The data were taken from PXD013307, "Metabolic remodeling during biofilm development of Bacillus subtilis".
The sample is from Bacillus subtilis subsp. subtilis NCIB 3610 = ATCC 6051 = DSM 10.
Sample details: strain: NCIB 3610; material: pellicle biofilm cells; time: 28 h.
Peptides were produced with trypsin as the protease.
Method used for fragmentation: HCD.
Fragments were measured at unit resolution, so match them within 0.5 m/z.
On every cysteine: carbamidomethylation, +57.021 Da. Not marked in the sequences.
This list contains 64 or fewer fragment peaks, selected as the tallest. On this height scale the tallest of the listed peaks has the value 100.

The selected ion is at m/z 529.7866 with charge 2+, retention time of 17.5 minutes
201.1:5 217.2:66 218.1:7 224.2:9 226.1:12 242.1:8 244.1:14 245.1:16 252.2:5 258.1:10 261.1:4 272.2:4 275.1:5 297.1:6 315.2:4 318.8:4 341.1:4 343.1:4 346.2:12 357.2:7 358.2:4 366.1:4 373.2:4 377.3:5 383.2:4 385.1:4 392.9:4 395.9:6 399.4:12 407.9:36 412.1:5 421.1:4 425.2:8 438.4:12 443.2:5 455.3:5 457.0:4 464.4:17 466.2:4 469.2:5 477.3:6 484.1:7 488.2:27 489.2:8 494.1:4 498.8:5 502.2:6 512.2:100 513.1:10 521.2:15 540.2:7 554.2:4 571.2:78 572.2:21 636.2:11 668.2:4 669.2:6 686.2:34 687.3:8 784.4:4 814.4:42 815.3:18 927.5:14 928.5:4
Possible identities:
#1 MLKDPQAQK - 99%
Chemical formula: C45H79N13O14S
Calculated mass: 1057.5590 Da
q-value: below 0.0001
Protein: Uncharacterized protein YjlC (yjlC, O34633)
Protein positions: 113-121
Precursor neutral mass: 1057.559 Da
Identified fragments:
201.1 5 ?
217.2 66 a2
218.1 7 ?
224.2 9 ?
226.1 12 ?
242.1 8 ?
244.1 14 ?
245.1 16 b2
252.2 5 ?
258.1 10 y2-NH3
261.1 4 ?
272.2 4 ?
275.1 5 y2
297.1 6 ?
315.2 4 ?
318.8 4 ?
341.1 4 ?
343.1 4 ?
346.2 12 y3
357.2 7 ?
358.2 4 ?
366.1 4 ?
373.2 4 b3
377.3 5 ?
383.2 4 ?
385.1 4 ?
392.9 4 ?
395.9 6 ?
399.4 12 ?
407.9 36 y7²⁺
412.1 5 ?
421.1 4 ?
425.2 8 ?
438.4 12 ?
443.2 5 ?
455.3 5 ?
457.0 4 ?
464.4 17 y8²⁺
466.2 4 ?
469.2 5 ?
477.3 6 ?
484.1 7 ?
488.2 27 b4
489.2 8 b4 isotope
494.1 4 ?
498.8 5 ?
502.2 6 ?
512.2 100 ?
513.1 10 ?
521.2 15 ?
540.2 7 ?
554.2 4 ?
571.2 78 y5
572.2 21 y5 isotope
636.2 11 ?
668.2 4 ?
669.2 6 y6-NH3
686.2 34 y6
687.3 8 y6 isotope
784.4 4 b7
814.4 42 y7
815.3 18 y7 isotope
927.5 14 y8
928.5 4 y8 isotope